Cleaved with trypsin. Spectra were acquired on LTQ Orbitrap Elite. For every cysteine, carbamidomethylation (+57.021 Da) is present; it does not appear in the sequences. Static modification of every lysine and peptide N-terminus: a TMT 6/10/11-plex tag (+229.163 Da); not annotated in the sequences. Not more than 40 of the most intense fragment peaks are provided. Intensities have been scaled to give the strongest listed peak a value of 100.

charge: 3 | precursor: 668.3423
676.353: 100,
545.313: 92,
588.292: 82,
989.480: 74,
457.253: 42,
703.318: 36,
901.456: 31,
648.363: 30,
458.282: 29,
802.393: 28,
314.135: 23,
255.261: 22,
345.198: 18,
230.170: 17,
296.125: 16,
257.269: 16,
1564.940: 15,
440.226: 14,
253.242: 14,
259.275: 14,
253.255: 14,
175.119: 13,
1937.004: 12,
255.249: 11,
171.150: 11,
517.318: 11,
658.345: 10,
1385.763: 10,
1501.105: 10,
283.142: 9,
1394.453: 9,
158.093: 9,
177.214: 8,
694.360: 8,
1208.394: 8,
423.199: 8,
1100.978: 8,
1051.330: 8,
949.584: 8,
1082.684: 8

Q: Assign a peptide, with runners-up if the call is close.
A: DLSMPTDIVVDMPANR 0.99

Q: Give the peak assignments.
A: 175.119 = y1+ | 457.253 = y4+ | 588.292 = y5+ | 703.318 = y6+ | 802.393 = y7+ | 901.456 = y8+ | 345.198 = b1+ | 458.282 = b2+ | 545.313 = b3+ | 676.353 = b4+ | 989.480 = b7+ | 158.093 = y1-NH3+ | 440.226 = y4-NH3+ | 658.345 = b4-H2O+ | 517.318 = a3+ | 648.363 = a4+ | 283.142 = internal-PAN | 296.125 = internal-PTD-H2O | 314.135 = internal-PTD | 230.170 = cleaved tag

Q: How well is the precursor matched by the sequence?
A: The calculated m/z is 668.3428, so the error is -0.8 ppm.

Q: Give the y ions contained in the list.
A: y1, y4, y5, y6, y7 and y8.

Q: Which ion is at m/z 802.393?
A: m/z 802.393 is due to y7+, that is, the last 7 residues (VDMPANR), charge 1+.